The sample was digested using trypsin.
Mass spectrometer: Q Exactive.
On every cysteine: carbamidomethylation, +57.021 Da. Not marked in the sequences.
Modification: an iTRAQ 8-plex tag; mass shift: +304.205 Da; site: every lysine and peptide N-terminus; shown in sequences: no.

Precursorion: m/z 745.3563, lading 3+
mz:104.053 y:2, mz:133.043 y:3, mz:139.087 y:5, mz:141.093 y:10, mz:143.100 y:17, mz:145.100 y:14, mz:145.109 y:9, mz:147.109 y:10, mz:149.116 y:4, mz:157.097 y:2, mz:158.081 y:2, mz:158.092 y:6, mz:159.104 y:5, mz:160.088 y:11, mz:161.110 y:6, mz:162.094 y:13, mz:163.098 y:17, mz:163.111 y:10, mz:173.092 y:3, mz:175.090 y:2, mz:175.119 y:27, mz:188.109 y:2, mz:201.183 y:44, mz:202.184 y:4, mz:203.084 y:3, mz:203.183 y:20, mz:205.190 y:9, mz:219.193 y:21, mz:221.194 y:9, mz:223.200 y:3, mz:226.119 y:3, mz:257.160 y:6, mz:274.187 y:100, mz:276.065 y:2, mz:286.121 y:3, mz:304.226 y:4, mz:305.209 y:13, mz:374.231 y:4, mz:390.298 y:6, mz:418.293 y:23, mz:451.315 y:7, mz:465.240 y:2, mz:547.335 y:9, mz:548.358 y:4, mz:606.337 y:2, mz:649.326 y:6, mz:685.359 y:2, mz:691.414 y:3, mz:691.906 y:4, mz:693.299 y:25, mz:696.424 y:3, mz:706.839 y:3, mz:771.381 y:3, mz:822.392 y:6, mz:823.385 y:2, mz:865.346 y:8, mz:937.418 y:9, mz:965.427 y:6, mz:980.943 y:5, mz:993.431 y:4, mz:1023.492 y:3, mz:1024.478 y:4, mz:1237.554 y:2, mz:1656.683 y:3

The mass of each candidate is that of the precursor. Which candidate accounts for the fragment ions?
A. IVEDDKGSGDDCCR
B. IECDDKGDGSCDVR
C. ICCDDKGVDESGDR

It's B: IECDDKGDGSCDVR. Looking at matched b and y ions, we get 2 for A, 13 for B and 2 for C.

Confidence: very strong, 99%
Labelled peaks: 133.043 is imm(C(cam)), 158.092 is y1-NH3, 175.119 is y1, 257.160 is y2-NH3, 274.187 is y2, 276.065 is int(CD), 390.298 is a1, 418.293 is b1, 547.335 is b2, 649.326 is y9 2+, 685.359 is b6 2+, 693.299 is y6, 706.839 is y10 2+, 771.381 is b8 2+, 822.392 is b4, 823.385 is int(CDDK), 865.346 is y8, 937.418 is b5, 980.943 is b12 2+